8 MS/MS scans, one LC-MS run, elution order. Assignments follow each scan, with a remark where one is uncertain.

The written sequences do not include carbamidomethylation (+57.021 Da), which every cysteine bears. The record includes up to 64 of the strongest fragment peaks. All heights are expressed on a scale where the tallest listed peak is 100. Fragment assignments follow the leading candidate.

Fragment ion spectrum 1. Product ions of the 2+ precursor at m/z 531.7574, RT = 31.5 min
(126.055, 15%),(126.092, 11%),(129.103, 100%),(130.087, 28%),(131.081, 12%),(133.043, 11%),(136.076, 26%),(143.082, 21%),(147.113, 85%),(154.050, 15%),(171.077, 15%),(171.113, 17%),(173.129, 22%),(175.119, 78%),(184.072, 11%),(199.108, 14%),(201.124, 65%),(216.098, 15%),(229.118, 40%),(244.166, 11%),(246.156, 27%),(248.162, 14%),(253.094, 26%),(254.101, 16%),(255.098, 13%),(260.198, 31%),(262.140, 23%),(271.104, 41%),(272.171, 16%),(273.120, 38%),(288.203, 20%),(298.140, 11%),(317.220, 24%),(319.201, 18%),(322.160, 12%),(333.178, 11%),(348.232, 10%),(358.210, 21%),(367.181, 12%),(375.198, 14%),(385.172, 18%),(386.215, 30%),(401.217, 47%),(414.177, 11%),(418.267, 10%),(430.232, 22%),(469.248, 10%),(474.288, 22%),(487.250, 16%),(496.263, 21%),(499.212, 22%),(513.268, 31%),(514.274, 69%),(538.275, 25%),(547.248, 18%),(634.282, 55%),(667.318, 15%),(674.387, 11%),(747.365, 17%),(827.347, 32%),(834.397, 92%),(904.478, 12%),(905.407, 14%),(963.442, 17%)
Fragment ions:
* 175.119 = y1 +R
* 246.156 = y2 +A
* 375.198 = y3 +E
* 547.248 = y5 +GD
* 634.282 = y6 +S
* 747.365 = y7 +L
* 834.397 = y8 +S
* 963.442 = y9 +E
* 229.118 = b2 +VE
* 298.140 = b3-H2O
* 201.124 = a2
Possible sequences:
- VESLSGDEAR 99%
Intensity explained: 26%; Protein: Dermal papilla derived protein 13 (Q2F609)

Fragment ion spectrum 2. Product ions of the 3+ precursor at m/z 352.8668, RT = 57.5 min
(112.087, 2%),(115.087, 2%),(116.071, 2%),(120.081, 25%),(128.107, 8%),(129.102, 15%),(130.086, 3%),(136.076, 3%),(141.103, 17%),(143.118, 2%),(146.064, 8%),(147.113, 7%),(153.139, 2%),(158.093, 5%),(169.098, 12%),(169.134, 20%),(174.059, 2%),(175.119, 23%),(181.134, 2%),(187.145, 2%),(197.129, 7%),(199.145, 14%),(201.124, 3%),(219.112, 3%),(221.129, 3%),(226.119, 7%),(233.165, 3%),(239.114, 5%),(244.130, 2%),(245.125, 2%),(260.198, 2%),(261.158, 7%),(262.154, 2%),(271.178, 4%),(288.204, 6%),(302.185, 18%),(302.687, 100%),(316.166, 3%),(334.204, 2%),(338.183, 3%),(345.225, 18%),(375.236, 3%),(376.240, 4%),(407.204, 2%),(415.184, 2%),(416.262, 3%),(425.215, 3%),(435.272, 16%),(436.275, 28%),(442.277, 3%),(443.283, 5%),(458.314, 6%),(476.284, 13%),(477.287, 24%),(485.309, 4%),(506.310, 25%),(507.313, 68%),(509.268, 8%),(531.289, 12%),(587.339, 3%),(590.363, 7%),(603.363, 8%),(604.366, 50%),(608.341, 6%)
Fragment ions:
* 147.113 = y1 +K
* 260.198 = y2 +L
* 485.309 = y4 +PQ
* 239.114 = b2 +TH
* 338.183 = b3 +V
* 425.215 = b4 +S
* 129.102 = y1-H2O
* 130.086 = y1-NH3
* 407.204 = b4-H2O
* 120.081 = immonium F
Possible sequences:
- THVSFPQLK 90%
Intensity explained: 10%; Protein: Cytochrome b5-related protein (101740224, A0A8R2AGF3)

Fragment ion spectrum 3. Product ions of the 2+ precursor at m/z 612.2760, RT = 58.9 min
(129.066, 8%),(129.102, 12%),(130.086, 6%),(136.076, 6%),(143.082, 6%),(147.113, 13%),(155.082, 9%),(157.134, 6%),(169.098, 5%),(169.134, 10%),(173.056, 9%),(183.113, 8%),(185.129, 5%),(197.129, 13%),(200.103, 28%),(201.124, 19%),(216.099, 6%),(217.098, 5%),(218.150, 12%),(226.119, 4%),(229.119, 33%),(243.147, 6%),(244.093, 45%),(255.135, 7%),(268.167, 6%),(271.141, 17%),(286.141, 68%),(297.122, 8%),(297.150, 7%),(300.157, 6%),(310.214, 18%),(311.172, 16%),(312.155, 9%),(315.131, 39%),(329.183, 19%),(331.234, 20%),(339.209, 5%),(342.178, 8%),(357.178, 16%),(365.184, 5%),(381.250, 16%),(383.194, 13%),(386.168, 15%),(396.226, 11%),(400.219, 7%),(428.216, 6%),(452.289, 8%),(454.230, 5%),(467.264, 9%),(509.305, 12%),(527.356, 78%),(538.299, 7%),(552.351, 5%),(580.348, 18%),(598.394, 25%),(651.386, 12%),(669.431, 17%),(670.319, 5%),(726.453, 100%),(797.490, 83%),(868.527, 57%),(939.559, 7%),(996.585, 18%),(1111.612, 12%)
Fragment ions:
* 147.113 = y1 +K
* 670.319 = y6
* 129.102 = y1-H2O
* 130.086 = y1-NH3
* 136.076 = immonium Y
Possible sequences:
- FNEYASAYMK 60%
Probably co-isolated: LDGAAAGAAPVLAK [z=2] - y2 218.150, b2 229.119, b3 286.141, y3 331.234, b4 357.178, b5 428.216, y5 527.356, y6 598.394, y7 669.431, y8 726.453, y9 797.490, y10 868.527, y11 939.559, y12 996.585, y13 1111.612

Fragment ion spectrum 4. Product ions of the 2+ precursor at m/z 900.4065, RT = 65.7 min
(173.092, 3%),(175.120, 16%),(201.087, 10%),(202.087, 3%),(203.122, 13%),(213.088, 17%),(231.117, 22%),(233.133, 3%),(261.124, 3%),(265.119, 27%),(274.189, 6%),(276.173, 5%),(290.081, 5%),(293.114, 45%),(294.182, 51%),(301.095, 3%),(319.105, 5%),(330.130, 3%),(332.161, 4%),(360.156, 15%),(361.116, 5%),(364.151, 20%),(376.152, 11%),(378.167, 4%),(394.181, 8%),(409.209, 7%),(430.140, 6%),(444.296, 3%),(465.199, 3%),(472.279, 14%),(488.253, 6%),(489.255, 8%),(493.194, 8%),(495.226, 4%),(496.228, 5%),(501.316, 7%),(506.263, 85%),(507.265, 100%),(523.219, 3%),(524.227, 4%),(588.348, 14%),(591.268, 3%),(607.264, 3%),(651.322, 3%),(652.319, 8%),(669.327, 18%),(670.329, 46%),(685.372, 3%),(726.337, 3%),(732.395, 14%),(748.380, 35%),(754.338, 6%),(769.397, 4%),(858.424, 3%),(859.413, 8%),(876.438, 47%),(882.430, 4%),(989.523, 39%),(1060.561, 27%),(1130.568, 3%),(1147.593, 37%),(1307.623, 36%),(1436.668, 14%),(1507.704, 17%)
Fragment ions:
* 175.120 = y1 +R
* 274.189 = y2 +V
* 444.296 = y4 +GL
* 501.316 = y5 +G
* 588.348 = y6 +S
* 748.380 = y7 +C
* 876.438 = y8 +Q
* 989.523 = y9 +L
* 1060.561 = y10 +A
* 1147.593 = y11 +S
* 1307.623 = y12 +C
* 1436.668 = y13 +E
* 1507.704 = y14 +A
* 293.114 = b2 +YE
* 364.151 = b3 +A
* 493.194 = b4 +E
* 858.424 = y8-H2O
* 859.413 = y8-NH3
* 1130.568 = y11-NH3
* 265.119 = a2
* 465.199 = a4
* 173.092 = internal EA-CO
* 201.087 = internal EA
* 290.081 = internal EC
* 301.095 = internal CSA-H2O
* 319.105 = internal CSA
* 330.130 = internal EAE
* 361.116 = internal AEC
Possible sequences:
- YEAECSALQCSGGLVR 99%
Intensity explained: 47%

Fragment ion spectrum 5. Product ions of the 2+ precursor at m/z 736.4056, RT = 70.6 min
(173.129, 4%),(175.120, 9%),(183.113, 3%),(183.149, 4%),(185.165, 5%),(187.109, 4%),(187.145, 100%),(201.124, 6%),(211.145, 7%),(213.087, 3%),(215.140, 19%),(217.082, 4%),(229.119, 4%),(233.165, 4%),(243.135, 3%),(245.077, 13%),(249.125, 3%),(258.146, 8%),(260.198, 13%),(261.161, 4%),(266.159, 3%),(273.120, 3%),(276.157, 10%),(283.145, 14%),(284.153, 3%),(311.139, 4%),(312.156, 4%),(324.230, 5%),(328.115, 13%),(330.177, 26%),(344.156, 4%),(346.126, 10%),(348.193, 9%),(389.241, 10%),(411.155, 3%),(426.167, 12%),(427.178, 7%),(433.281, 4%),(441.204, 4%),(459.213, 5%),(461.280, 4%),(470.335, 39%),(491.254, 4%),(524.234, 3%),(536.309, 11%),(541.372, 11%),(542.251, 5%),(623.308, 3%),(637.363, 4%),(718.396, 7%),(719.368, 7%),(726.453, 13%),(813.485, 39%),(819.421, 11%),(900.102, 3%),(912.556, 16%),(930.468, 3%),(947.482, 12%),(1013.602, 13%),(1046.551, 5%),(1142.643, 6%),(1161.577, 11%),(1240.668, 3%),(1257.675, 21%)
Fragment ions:
* 260.198 = y2 +LK
* 470.335 = y4 +PI
* 541.372 = y5 +A
* 726.453 = y7 +GQ
* 813.485 = y8 +S
* 912.556 = y9 +V
* 1013.602 = y10 +T
* 1142.643 = y11 +E
* 1257.675 = y12 +D
* 215.140 = b2 +TI
* 459.213 = b4 +DE
* 312.156 = b3-H2O
* 441.204 = b4-H2O
* 542.251 = b5-H2O
* 187.145 = a2
* 173.129 = internal TV-CO
* 183.113 = internal TV-H2O
* 183.149 = internal PI-CO
* 187.109 = internal VS
* 201.124 = internal TV
* 211.145 = internal PI
* 217.082 = internal DE-CO
* 229.119 = internal ID
* 245.077 = internal DE
* 273.120 = internal SGQ
* 324.230 = internal PIL
* 328.115 = internal DET-H2O
* 344.156 = internal SGQA
* 346.126 = internal DET
Possible sequences:
- TIDETVSGQAPILK 99%
Intensity explained: 63%; Protein: Eukaryotic translation initiation factor 3 subunit I (Q1HPW4)
Probably co-isolated: YFDVQTSEVVER [z=2] - y1 175.120, b2 311.139, b3 426.167, y7 819.421, y8 947.482, y9 1046.551, y10 1161.577

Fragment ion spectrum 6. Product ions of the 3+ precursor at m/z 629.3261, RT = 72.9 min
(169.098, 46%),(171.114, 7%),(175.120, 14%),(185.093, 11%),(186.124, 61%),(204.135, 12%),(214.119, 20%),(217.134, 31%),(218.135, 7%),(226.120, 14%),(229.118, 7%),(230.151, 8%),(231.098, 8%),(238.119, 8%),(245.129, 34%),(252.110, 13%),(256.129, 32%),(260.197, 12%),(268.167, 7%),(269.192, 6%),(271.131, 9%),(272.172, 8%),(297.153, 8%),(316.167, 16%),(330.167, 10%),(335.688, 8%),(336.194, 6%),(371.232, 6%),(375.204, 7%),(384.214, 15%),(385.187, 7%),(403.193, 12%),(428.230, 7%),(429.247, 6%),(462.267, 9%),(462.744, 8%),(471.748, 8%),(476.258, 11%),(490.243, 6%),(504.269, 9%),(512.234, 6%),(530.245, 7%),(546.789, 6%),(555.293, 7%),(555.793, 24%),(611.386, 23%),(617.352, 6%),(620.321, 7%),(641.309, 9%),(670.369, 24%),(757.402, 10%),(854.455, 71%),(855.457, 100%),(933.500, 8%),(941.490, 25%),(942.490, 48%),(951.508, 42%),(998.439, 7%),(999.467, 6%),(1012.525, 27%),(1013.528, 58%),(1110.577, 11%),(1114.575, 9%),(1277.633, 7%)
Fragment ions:
* 462.267 = y4
* 757.402 = y7 +GHT
* 854.455 = y8 +P
* 951.508 = y9 +P
* 476.258 = y9++
* 1114.575 = y10 +Y
* 1277.633 = y11 +Y
* 214.119 = b2 +NV
* 933.500 = y9-H2O
* 186.124 = a2
* 226.120 = internal AGP
* 268.167 = internal PAV
* 490.243 = internal PPGHT
Possible sequences:
- NVAGPAVYYPPGHTPFAK 90%
Intensity explained: 25%
Probably co-isolated: FPASPSPGPFPR [z=2] - y1 175.120, b2 245.129, y2 272.172, b3 316.167, y6 670.369, y9 941.490, y10 1012.525

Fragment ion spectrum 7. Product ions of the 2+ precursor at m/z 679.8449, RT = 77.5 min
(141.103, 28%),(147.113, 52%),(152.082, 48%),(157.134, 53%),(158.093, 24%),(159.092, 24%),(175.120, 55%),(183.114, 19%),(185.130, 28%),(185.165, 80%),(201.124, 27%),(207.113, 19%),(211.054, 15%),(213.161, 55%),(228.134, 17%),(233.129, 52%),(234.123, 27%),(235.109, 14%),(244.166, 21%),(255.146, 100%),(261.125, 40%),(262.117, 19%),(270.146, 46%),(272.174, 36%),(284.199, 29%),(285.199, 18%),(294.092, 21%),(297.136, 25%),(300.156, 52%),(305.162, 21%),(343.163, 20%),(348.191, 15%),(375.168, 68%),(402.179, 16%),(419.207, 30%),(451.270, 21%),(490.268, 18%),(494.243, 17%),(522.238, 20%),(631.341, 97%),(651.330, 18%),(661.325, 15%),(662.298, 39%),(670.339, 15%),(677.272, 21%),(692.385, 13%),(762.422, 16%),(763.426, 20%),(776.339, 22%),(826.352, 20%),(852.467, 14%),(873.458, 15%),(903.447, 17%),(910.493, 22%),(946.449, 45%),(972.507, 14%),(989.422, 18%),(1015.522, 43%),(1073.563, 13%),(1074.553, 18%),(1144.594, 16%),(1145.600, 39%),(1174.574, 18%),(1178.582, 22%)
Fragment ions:
* 147.113 = y1 +K
* 677.272 = y6
* 776.339 = y7 +V
* 946.449 = y9 +GL
* 1174.574 = y11 +DI
* 185.130 = b2 +AI
* 300.156 = b3 +D
* 157.134 = a2
Possible sequences:
- AIDIGLVDENDGK 99%
Intensity explained: 15%

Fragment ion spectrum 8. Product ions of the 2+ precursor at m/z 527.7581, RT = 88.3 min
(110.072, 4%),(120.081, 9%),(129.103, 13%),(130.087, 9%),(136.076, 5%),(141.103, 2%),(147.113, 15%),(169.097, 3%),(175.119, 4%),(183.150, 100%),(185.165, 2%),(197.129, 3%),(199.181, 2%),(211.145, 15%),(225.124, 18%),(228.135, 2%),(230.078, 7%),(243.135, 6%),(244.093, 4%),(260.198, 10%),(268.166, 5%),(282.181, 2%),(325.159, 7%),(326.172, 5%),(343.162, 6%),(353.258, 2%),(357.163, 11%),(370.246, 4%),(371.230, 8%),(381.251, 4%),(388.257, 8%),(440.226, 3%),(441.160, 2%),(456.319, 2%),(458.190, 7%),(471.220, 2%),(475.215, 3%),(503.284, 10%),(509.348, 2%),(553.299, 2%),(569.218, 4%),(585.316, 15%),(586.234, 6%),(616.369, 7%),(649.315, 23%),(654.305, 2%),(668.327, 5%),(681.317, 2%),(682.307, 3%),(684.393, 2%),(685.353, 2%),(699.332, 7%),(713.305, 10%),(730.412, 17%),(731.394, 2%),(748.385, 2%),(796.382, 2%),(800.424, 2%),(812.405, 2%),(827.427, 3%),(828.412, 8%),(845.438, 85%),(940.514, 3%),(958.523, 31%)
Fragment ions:
* 175.119 = y1 +R
* 713.305 = y5
* 357.163 = y5++
* 243.135 = b2 +[Acetyl]-SI
* 649.315 = y5-CH4SO
* 325.159 = y5-CH4SO++
* 748.385 = y6-CH4SO
* 225.124 = b2-H2O
* 120.081 = immonium F
Possible sequences:
- [Acetyl]-SIVPM[Oxidation]M[Oxidation]FR 90%
Intensity explained: 15%; Protein: Heat shock protein 1 (778468, Q1HPN2)

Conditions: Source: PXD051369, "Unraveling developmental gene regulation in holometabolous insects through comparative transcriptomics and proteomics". The material is from Bombyx mori. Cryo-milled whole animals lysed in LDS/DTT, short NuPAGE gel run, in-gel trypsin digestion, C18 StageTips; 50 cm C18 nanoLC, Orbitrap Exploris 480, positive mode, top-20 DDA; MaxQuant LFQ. Cleaved with trypsin. The mass spectrometer used was Orbitrap Exploris 480, with HCD as the fragmentation method.